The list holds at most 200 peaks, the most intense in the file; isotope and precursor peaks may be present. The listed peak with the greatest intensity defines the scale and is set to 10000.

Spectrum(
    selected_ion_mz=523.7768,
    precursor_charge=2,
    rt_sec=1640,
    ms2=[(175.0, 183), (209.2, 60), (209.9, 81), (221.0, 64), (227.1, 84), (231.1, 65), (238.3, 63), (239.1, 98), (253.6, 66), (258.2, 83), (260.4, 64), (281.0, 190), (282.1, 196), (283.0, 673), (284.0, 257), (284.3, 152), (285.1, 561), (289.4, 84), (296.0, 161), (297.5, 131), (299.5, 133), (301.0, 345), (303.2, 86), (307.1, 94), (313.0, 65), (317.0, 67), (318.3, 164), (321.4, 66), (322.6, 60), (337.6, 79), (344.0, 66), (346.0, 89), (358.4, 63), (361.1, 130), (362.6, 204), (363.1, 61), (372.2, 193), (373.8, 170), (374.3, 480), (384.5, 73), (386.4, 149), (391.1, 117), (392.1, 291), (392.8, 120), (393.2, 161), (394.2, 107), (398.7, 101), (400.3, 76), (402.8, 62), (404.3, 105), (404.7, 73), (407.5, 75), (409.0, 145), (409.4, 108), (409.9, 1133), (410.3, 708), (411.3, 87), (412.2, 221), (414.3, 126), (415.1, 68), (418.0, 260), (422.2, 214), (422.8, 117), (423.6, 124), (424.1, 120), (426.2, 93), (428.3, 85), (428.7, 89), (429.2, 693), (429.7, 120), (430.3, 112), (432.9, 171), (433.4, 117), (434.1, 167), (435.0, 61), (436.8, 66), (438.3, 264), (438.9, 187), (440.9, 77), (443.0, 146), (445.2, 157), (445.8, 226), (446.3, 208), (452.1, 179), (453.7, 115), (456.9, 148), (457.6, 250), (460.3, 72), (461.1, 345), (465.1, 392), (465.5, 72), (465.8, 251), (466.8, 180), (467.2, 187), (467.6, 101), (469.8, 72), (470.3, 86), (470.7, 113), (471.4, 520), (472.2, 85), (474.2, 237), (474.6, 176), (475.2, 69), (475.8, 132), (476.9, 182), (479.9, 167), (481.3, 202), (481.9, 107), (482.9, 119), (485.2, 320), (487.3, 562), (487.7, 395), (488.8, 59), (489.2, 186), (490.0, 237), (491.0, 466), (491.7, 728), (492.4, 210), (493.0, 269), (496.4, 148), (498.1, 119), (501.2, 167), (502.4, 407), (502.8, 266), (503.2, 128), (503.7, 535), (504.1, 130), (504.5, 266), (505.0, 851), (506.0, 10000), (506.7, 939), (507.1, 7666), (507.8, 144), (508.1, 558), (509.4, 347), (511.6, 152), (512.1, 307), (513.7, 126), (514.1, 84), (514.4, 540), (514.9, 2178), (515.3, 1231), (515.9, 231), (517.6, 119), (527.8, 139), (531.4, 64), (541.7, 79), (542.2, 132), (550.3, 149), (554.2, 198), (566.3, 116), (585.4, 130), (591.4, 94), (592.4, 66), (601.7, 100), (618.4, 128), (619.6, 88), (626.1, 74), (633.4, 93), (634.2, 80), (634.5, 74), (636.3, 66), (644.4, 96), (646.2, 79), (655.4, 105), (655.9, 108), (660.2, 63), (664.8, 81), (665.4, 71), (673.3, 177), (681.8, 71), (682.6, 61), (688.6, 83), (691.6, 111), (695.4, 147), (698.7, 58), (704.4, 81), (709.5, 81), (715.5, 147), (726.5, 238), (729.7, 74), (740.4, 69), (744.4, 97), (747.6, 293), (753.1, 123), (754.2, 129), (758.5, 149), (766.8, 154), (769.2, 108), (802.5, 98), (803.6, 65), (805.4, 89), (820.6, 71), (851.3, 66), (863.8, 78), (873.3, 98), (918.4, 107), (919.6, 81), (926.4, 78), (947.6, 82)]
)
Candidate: VGSGQMLAQR [fairly confident]
Elemental formula: C42H75N15O14S
Monoisotopic mass: 1045.5339 Da
Error: +4.9 ppm
Matched intensity: 9%
Backbone bonds with an ion: 3 of 9
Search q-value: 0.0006
Neutral mass: 1045.539 Da
Fragment ions: 514.9: precursor-H2O 2+ | 429.2: b5 | 487.3: y4 | 285.1: y2-H2O | 374.3: y3 | 726.5: b8-H2O | 412.2: b5-NH3

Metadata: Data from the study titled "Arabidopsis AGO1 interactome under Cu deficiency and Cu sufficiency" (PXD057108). The origin of the sample is Arabidopsis thaliana. The study searches for proteins interacting with ARGONAUTE 1 (AGO1) in Arabidopsis seedlings grown under copper deficiency or copper sufficiency. Twin-Strep-tagged AGO1 complexes from independent transgenic lines were affinity purified and identified by tandem MS, with a TST-GFP line as a control for nonspecific binding. Conditions of this sample: strain: Col-0; material: seedlings; time: 12 days growth; extract: Strep-Tactin affinity purification of TST-AGO1 complexes. Protein cleavage by trypsin. Run on Orbitrap Fusion, fragmented with CID. Low-resolution MS/MS; allow 0.5 m/z on fragment masses.